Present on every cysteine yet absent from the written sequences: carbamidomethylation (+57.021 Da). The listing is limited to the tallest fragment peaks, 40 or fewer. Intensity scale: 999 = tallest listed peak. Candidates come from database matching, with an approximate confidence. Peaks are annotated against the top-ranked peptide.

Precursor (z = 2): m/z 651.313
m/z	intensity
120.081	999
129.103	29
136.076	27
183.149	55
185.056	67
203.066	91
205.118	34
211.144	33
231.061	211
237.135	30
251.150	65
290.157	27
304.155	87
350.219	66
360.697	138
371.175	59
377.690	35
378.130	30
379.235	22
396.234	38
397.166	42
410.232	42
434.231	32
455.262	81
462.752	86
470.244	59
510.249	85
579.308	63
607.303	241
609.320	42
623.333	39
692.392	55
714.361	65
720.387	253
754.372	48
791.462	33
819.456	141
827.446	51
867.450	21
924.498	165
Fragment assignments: y2 (205.118), y4 (455.262), y6 (714.361), y7 (827.446), y8 (924.498), y8^2 (462.752), b2 (231.061), b3 (378.130), a2 (203.066), internal-PL-28 (183.149), internal-PL (211.144), internal-VH (237.135), internal-HL (251.150), internal-VHL (350.219), internal-PLC (371.175), internal-CVH (397.166), internal-PLCV (470.244), internal-LCVH (510.249), internal-PLCVH (607.303), internal-PLCVHL (720.387), imm(F) (120.081)
Ranking: {"DDFPLCVHLVS": "99%"}
Modifications: only the fixed ones | Chemical formula: C58H88N14O18S | Bond coverage: 6 of 10 | Stretches of unproven order: C6-V7, H8-L9, V10-S11

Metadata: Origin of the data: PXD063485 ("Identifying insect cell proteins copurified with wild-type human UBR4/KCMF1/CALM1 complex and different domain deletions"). Sample from Trichoplusia ni. Sample conditions: strain: High Five cells; material: purified recombinant human UBR4/KCMF1/CALM1 complex with copurified insect proteins; extract: HisTrap affinity and size-exclusion purification. The peptides result from digestion with Asp-N. Acquisition details: instrument Orbitrap Exploris 480, fragmentation HCD.